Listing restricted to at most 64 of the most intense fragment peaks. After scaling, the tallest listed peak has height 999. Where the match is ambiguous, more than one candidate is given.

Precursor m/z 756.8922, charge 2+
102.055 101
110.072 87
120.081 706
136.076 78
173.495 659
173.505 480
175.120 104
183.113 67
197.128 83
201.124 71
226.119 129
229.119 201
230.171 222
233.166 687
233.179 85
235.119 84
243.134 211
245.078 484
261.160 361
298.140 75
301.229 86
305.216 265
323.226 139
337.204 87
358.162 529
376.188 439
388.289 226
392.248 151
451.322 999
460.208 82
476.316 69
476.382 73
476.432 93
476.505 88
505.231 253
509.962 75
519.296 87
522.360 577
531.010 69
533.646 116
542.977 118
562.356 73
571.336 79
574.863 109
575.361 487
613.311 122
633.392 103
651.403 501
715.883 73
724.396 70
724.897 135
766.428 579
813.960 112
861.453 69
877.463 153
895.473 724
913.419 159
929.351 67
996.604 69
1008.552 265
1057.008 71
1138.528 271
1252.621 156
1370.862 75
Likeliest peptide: FLDELEDEAK(tmtpro) (99%)
Modified residues: a TMTpro tag on K10
Error: +1.2 ppm
Matched intensity: 59%
Protein: Cytochrome c oxidase assembly factor 3 homolog, mitochondrial (Coa3, Q9D2R6)
Residues: 84-93
Stretches of unproven order: F1-L2
Ions assigned:
| m/z | ion |
|---|---|
| 102.055 | E immonium |
| 120.081 | F immonium |
| 201.124 | internal LD-CO |
| 229.119 | internal LD |
| 233.166 | a2 |
| 243.134 | internal EL |
| 245.078 | internal DE |
| 261.160 | b2 |
| 305.216 | intact tag |
| 358.162 | internal LDE |
| 376.188 | b3 |
| 451.322 | y1 |
| 505.231 | b4 |
| 522.360 | y2 |
| 633.392 | y3-H2O |
| 651.403 | y3 |
| 766.428 | y4 |
| 877.463 | y5-H2O |
| 895.473 | y5 |
| 1008.552 | y6 |
| 1252.621 | y8 |

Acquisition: Sample origin: Mus musculus. Digestion of the proteins employed trypsin. The spectra come from Orbitrap Fusion, and fragmentation was by HCD.